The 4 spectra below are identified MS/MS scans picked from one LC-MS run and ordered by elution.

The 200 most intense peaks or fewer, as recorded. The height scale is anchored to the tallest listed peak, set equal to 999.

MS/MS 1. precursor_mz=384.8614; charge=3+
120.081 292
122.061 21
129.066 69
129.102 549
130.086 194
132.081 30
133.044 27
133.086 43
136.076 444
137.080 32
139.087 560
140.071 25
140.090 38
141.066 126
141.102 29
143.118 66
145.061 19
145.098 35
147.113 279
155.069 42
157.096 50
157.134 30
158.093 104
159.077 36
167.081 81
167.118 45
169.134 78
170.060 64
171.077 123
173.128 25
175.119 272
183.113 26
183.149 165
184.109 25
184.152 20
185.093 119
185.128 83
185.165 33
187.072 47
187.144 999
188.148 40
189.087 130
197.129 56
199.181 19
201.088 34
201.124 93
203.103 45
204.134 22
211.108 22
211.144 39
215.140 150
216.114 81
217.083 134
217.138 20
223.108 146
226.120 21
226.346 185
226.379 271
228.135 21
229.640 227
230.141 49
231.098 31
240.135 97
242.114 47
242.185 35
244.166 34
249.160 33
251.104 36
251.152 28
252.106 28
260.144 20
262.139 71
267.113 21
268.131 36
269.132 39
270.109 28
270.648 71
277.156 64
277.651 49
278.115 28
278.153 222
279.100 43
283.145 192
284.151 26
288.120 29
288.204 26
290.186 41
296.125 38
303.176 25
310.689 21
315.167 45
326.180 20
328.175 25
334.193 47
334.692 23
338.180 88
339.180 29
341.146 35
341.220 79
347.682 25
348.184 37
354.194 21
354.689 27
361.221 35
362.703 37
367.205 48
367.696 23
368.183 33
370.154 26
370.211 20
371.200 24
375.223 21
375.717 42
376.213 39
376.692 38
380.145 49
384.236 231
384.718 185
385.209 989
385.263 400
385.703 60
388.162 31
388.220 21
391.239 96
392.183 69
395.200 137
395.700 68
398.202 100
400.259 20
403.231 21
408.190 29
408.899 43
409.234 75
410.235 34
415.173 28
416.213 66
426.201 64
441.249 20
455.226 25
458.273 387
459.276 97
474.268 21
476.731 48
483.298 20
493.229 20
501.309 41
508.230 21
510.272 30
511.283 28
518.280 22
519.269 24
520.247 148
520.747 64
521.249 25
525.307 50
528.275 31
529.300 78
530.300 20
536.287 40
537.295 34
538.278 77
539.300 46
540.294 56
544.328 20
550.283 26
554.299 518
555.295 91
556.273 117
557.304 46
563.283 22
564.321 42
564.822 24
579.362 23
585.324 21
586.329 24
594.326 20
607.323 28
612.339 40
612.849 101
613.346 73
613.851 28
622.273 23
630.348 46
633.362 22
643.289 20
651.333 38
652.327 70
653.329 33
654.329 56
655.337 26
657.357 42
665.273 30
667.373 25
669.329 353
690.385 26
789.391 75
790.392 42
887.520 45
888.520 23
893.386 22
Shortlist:
#1 ISYHNYLDK (prob. 0.90)
Labelled peaks: 147.113 is y1, 262.139 is y2, 375.223 is y3, 652.327 is y5, 789.391 is y6, 395.200 is y6^2+, 476.731 is y7^2+, 520.247 is y8^2+, 201.124 is b2, 129.102 is y1-18, 130.086 is y1-17, 183.113 is b2-18, 173.128 is a2, 136.076 is Y immonium, 137.080 is Y immonium M+1, 395.700 is y6^2+ M+1, 520.747 is y8^2+ M+1, 521.249 is y8^2+ M+2, 653.329 is y5 M+1, 790.392 is y6 M+1

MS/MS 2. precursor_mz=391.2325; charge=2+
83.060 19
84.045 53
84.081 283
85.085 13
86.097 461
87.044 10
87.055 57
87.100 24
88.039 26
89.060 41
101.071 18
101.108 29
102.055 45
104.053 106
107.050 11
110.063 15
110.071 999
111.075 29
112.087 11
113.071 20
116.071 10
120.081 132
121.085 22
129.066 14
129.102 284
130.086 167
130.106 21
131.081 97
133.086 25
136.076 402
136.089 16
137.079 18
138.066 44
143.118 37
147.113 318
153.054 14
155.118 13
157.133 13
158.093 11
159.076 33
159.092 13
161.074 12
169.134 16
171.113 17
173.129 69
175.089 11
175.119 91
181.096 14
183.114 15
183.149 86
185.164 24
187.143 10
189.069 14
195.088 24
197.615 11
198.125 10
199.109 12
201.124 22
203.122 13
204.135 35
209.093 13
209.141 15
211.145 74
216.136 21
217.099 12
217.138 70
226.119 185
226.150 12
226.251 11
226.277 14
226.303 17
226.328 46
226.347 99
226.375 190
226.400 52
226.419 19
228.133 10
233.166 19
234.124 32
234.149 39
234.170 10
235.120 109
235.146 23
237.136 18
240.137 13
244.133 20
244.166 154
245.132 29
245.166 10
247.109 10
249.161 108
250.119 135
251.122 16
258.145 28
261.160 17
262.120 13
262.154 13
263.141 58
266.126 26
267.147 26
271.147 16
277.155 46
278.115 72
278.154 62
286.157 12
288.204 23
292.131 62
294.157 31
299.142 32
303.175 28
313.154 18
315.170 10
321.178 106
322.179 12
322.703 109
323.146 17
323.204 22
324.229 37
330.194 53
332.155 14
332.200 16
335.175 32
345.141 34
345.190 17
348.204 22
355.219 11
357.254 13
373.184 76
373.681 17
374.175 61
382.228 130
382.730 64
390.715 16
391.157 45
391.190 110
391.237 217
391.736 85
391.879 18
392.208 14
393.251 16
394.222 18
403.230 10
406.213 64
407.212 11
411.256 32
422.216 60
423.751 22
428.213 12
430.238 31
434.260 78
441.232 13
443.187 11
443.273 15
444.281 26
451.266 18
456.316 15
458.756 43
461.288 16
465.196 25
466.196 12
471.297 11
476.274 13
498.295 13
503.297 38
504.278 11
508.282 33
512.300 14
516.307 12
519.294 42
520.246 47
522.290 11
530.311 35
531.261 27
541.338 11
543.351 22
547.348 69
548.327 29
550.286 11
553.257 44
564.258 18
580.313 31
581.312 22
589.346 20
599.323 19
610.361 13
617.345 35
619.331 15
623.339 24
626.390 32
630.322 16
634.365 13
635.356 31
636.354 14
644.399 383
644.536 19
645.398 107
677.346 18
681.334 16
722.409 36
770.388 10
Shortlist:
#1 HPLLSSK (prob. 0.99)
Labelled peaks: 147.113 is y1, 234.149 is y2, 321.178 is y3, 434.260 is y4, 547.348 is y5, 644.399 is y6, 322.703 is y6^2+, 235.120 is b2, 348.204 is b3, 461.288 is b4, 548.327 is b5, 635.356 is b6, 129.102 is y1-18, 130.086 is y1-17, 216.136 is y2-18, 626.390 is y6-18, 330.194 is b3-18, 443.273 is b4-18, 530.311 is b5-18, 617.345 is b6-18, 382.228 is precursor-18^2+, 173.129 is internal-LS-28, 183.114 is internal-LS-18, 183.149 is internal-PL-28, 201.124 is internal-LS, 211.145 is internal-PL, 324.229 is internal-PLL, 498.295 is internal-PLLSS, 84.081 is K-17 immonium, 86.097 is L/I immonium, 101.108 is K immonium, 110.071 is H immonium, 85.085 is K-17 immonium M+1, 87.100 is L/I immonium M+1, 111.075 is H immonium M+1, 130.106 is y1-18 M+1, 322.179 is y3 M+1, 323.204 is y6^2+ M+1, 382.730 is precursor-18^2+ M+1, 636.354 is b6 M+1, 645.398 is y6 M+1

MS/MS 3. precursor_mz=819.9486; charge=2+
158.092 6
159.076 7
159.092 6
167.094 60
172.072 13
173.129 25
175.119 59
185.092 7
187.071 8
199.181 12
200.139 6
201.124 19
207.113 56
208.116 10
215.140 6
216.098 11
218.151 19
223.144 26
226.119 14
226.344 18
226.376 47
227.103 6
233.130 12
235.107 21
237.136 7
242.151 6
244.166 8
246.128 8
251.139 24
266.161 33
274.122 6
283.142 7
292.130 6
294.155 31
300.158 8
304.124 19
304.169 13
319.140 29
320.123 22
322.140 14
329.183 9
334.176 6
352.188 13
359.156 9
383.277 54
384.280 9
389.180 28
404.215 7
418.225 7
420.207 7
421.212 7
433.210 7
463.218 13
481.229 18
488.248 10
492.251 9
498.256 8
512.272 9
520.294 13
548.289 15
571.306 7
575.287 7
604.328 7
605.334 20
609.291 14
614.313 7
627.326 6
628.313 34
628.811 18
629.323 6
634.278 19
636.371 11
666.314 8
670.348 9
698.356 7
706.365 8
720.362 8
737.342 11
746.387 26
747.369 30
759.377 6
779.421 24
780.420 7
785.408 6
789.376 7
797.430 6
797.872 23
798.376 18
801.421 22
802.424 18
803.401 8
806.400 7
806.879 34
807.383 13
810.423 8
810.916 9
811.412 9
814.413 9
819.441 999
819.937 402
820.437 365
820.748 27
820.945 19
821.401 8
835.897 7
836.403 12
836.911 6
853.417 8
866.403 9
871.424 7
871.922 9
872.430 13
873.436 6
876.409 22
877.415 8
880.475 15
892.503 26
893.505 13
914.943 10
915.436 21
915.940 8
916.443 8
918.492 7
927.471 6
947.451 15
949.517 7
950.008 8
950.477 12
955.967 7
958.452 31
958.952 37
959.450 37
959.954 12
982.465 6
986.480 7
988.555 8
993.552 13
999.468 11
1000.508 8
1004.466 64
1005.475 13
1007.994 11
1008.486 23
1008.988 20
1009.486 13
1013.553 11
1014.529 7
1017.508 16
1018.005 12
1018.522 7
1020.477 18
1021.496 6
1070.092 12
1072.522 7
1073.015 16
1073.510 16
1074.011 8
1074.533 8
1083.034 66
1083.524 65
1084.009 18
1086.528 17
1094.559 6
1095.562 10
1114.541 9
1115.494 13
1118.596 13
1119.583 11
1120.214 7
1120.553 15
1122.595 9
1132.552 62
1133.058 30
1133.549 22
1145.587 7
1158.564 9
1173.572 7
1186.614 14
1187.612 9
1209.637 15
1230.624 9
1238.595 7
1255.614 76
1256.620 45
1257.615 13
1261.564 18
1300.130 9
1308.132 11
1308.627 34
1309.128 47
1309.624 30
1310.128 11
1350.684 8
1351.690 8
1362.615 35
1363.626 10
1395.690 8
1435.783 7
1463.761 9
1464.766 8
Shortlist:
#1 LLRPPWEPETMLR selected as M+1 (prob. 0.99)
Labelled peaks: 175.119 is y1, 520.294 is y4, 746.387 is y6, 1158.564 is y9, 1255.614 is y10, 628.313 is y10^2+, 706.365 is y11^2+, 383.277 is b3, 892.503 is b7, 1118.596 is b9, 1350.684 is b11, 1463.761 is b12, 158.092 is y1-17, 1238.595 is y10-17, 199.181 is a2, 1435.783 is a12, 819.441 is precursor^2+, 159.092 is W immonium, 384.280 is b3 M+1, 628.811 is y10^2+ M+1, 819.937 is precursor^2+ M+1, 820.437 is precursor^2+ M+2, 820.945 is precursor^2+ M+3, 893.505 is b7 M+1, 1256.620 is y10 M+1, 1257.615 is y10 M+2, 1351.690 is b11 M+1, 1464.766 is b12 M+1

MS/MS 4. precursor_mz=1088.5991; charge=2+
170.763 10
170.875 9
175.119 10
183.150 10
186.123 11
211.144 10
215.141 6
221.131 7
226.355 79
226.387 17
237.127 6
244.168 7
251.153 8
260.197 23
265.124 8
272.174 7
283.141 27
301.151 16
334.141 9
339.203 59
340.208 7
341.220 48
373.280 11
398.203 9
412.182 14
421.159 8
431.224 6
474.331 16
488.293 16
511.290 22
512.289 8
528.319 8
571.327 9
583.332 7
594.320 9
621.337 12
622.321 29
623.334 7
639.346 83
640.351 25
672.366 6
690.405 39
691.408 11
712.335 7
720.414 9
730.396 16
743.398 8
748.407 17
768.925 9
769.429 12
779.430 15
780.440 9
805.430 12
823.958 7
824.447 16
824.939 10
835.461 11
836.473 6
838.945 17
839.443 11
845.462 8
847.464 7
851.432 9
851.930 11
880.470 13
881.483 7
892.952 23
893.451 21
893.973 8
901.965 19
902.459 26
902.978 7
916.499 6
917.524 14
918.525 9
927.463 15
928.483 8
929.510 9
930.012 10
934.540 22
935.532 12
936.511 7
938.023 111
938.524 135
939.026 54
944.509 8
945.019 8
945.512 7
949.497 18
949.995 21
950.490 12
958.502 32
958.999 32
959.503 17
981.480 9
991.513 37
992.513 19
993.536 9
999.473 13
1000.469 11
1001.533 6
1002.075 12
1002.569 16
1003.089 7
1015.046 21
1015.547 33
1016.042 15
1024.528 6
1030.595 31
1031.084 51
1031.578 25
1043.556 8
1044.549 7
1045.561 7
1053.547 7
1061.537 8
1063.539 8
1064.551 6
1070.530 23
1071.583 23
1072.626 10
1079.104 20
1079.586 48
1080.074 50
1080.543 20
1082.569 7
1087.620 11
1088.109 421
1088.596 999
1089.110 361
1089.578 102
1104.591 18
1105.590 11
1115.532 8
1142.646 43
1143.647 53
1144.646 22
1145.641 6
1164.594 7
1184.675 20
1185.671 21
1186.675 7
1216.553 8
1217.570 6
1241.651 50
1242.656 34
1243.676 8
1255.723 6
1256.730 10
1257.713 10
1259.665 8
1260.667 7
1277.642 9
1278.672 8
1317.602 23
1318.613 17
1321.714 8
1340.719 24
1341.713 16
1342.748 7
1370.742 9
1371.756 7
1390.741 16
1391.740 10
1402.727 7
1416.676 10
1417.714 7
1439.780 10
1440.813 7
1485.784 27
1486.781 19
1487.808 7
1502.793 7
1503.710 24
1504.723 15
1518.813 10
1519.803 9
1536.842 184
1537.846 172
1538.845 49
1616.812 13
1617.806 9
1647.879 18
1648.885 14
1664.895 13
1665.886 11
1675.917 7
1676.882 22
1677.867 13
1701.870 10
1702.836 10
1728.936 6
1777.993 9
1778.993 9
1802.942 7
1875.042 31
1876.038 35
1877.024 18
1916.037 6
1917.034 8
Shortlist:
#1 DGKPLQPVVHIWDSETLLK selected as M+1 (prob. 0.99)
Labelled peaks: 260.197 is y2, 373.280 is y3, 474.331 is y4, 690.405 is y6, 805.430 is y7, 991.513 is y8, 1104.591 is y9, 1241.651 is y10, 621.337 is y10^2+, 1340.719 is y11, 1439.780 is y12, 1536.842 is y13, 768.925 is y13^2+, 1664.895 is y14, 1777.993 is y15, 1875.042 is y16, 938.023 is y16^2+, 1002.075 is y17^2+, 1030.595 is y18^2+, 301.151 is b3, 398.203 is b4, 511.290 is b5, 639.346 is b6, 835.461 is b8, 934.540 is b9, 1071.583 is b10, 1184.675 is b11, 1370.742 is b12, 1485.784 is b13, 743.398 is b13^2+, 1701.870 is b15, 851.432 is b15^2+, 901.965 is b16^2+, 958.502 is b17^2+, 1015.046 is b18^2+, 1518.813 is y13-18, 1647.879 is y14-17, 823.958 is y14-18^2+, 824.447 is y14-17^2+, 929.510 is y16-17^2+, 283.141 is b3-18, 622.321 is b6-17, 917.524 is b9-17, 892.952 is b16-18^2+, 949.497 is b17-18^2+, 1079.104 is precursor-18^2+, 1079.586 is precursor-17^2+, 183.150 is internal-PL-28, 186.123 is internal-GK, 211.144 is internal-PL, 215.141 is internal-TL, 251.153 is internal-HI, 339.203 is internal-PLQ, 340.208 is internal-PLQ M+1, 512.289 is b5 M+1, 640.351 is b6 M+1, 691.408 is y6 M+1, 769.429 is y13^2+ M+1, 851.930 is b15^2+ M+1, 893.451 is b16-18^2+ M+1, 902.459 is b16^2+ M+1, 918.525 is b9-17 M+1, 930.012 is y16-17^2+ M+1, 938.524 is y16^2+ M+1, 939.026 is y16^2+ M+2, 949.995 is b17-18^2+ M+1, 950.490 is b17-18^2+ M+2, 958.999 is b17^2+ M+1, 959.503 is b17^2+ M+2, 992.513 is y8 M+1, 1002.569 is y17^2+ M+1, 1015.547 is b18^2+ M+1, 1016.042 is b18^2+ M+2, 1105.590 is y9 M+1, 1185.671 is b11 M+1, 1186.675 is b11 M+2, 1242.656 is y10 M+1, 1341.713 is y11 M+1, 1371.756 is b12 M+1, 1486.781 is b13 M+1, 1519.803 is y13-18 M+1, 1537.846 is y13 M+1, 1538.845 is y13 M+2, 1648.885 is y14-17 M+1, 1665.886 is y14 M+1, 1778.993 is y15 M+1, 1876.038 is y16 M+1

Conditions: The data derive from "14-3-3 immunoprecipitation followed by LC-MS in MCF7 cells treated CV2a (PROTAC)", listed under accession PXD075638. The biological material was derived from Homo sapiens. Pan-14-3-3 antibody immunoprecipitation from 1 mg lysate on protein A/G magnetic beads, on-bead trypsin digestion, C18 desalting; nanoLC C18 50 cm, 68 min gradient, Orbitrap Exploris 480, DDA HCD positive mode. Sample conditions: strain: MCF7; material: cells; extract: pan-14-3-3 immunoprecipitation. Proteolytic enzyme: trypsin. Mass spectrometer Orbitrap Exploris 480, fragmentation HCD.